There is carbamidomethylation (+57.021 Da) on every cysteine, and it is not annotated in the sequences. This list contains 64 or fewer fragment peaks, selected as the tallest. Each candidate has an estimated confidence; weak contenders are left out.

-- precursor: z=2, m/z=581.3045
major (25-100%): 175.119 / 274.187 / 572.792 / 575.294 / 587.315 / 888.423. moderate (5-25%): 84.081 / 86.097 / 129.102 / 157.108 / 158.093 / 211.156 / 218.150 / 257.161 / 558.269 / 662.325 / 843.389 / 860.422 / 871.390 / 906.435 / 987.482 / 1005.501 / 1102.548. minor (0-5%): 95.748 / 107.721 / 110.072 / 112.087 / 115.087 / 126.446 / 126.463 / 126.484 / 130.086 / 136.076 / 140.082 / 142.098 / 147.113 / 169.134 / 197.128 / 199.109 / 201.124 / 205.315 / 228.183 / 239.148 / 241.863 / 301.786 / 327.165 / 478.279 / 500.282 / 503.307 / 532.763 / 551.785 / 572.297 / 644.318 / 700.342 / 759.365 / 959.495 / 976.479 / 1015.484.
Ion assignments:
y1 +R 175.119
y2 +V 274.187
y4 +PE 500.282
y5 +S 587.315
y8 +FGD 906.435
y9 +V 1005.501
b5 575.294
b6 +S 662.325
b8 +PE 888.423
b9 +V 987.482
y1-H2O 157.108
y1-NH3 158.093
y2-NH3 257.161
b2-NH3 239.148
b5-NH3 558.269
b6-H2O 644.318
b8-NH3 871.390
a2 228.183
a8 860.422
a9 959.495
precursor-H2O++ 572.297
precursor-NH3++ 572.792
imm(R-NH3) 112.087
Candidates, best first:
1. RVFGDSPEVR: 0.99
PTMs: none
Elemental formula: C50H80N16O16
Theoretical neutral mass: 1160.5938 Da
Mass error: +0.5 ppm
Intensity explained: 81%
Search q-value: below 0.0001
From protein: Dephospho-CoA kinase (SMACR_06457, A0A8S8ZNR2)
Taxon: Sordaria macrospora
Order not shown by the fragments: F3-D5, P7-E8

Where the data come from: Taxonomy: Sordaria macrospora. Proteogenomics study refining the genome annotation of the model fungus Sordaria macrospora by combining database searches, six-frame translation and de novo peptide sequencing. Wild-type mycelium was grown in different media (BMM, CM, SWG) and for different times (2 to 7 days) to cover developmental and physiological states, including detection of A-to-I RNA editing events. Conditions of this sample: strain: R19027 (wild type); genotype: wild type; genome: PRJNA391581; material: mycelium; time: 7 days; medium: BMM liquid medium; method: trypsin digestion, pH 8. The protease here was trypsin.